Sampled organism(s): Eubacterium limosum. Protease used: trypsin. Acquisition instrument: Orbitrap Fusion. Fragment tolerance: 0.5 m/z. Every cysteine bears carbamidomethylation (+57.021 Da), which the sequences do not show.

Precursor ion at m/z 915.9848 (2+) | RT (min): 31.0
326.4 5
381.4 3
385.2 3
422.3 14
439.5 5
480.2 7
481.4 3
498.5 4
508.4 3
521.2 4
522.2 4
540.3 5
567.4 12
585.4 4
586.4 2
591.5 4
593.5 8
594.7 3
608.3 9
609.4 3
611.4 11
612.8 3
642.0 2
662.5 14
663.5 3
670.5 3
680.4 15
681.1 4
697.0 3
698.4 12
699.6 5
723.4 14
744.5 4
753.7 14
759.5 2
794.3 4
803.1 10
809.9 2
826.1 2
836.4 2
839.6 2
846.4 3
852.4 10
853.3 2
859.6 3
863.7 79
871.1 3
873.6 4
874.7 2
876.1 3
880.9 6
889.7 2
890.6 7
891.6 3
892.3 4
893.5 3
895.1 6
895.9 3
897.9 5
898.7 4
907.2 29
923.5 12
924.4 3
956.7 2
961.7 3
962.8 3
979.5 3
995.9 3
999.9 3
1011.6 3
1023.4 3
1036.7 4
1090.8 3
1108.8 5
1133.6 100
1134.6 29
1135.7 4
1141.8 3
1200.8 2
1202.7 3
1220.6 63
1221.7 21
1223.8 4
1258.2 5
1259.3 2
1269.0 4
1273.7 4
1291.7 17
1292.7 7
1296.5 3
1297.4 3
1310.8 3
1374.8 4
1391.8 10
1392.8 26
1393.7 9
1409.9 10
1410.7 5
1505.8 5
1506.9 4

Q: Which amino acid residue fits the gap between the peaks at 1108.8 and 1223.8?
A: Difference 115.0, in line with aspartate (D) (residue mass 115.0).

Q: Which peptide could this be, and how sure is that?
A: ILVITASPLAEDSVSCR (prob. 99%)

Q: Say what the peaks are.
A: b(3) (326.4), y(3) (422.3), b(4) (439.5), y(4) (521.2), y(10)++ (567.4), b(6)-H2O (593.5), b(6)-H2O 13C (594.7), y(5) (608.3), y(5) 13C (609.4), b(6) (611.4), a(7) (670.5), b(7)-H2O (680.4), b(7) (698.4), b(7) 13C (699.6), y(6) (723.4), y(14)++ (753.7), y(15)++ (803.1), y(7) (852.4), y(7) 13C (853.3), b(9)-H2O (890.6), b(9)-H2O 13C (891.6), parent-H2O++ (907.2), y(8) (923.5), y(8) 13C (924.4), b(10)-H2O (961.7), b(11)-H2O (1090.8), b(11) (1108.8), y(10) (1133.6), y(10) 13C (1134.6), y(11) (1220.6), y(11) 13C (1221.7), b(12) (1223.8), y(12)-H2O (1273.7), y(12) (1291.7), b(13) (1310.8), y(13)-H2O (1374.8), b(14)-H2O (1391.8), y(13) (1392.8), y(13) 13C (1393.7), b(14) (1409.9), y(14) (1505.8), y(14) 13C (1506.9)

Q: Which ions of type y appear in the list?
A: y3, y4, y5, y6, y7, y8, y10, y11, y12, y13, y14 and y15.